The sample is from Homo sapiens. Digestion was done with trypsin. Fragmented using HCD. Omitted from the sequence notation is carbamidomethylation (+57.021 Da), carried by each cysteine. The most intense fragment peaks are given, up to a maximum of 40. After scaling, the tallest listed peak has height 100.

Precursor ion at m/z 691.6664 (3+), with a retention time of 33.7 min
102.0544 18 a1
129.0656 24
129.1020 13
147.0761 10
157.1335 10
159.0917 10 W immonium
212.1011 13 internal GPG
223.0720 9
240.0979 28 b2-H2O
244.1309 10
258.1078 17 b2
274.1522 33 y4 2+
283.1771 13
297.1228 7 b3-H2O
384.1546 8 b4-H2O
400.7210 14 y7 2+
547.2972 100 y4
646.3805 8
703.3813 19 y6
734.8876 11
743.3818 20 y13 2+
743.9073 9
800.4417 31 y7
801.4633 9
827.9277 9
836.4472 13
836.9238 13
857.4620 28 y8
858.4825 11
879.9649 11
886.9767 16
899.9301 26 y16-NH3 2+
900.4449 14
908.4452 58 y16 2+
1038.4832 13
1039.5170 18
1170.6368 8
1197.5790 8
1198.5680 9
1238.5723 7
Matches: {"EQGSWGREER(+0.98)GPGVPFQR": 0.60, "EQGSWGR(+0.98)EERGPGVPFQR": 0.25}
The site of the modification is ambiguous.
Source protein: Galectin-7 (LGALS7, P47929) | Taxon: Homo sapiens